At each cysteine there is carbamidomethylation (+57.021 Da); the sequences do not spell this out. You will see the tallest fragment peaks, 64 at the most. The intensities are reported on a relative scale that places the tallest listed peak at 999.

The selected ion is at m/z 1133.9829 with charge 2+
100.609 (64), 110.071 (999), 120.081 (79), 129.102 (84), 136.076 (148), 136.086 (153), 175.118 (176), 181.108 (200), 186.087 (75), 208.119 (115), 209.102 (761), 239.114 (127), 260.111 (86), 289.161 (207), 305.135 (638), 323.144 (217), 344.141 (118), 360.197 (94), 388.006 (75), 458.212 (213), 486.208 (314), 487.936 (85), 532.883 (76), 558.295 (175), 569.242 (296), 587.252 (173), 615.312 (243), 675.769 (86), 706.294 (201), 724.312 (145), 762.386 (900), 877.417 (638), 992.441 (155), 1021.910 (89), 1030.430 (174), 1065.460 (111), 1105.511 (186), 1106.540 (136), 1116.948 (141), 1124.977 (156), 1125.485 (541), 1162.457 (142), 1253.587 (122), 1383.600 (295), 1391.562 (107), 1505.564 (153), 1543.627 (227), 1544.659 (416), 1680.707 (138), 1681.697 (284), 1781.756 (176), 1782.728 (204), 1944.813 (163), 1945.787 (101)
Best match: HANYTHCMFLDDFGPTAGGR
Match probability: 99%
Mass error: -7.6 ppm
Share of listed intensity explained: 74%
Bond coverage: 15 of 19
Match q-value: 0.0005
Measured neutral mass: 2265.951 Da
Peak identities: immonium H (110.071) | y8 (762.386) | b2 (209.102) | b3-H2O (305.135) | y9 (877.417) | p-NH3 2+ (1125.485) | b4 (486.208) | b5-H2O (569.242) | y7 (615.312) | b3 (323.144) | a4 (458.212) | y3 (289.161) | b6-H2O (706.294) | a2 (181.108) | y11 (1105.511) | y1 (175.118) | y16 (1781.756) | y6 (558.295) | b5 (587.252) | y17 (1944.813) | p-H2O 2+ (1124.977) | y10 (992.441) | b12 (1505.564) | immonium Y (136.076) | b6 (724.312) | b9 (1162.457) | y15 (1680.707) | internal-TH (239.114) | internal-LDD (344.141) | y19 2+ (1065.460) | y4 (360.197) | immonium F (120.081) | internal-AN (186.087)

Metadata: The protease here was trypsin. The instrument in this experiment was Q Exactive; ions were fragmented by HCD.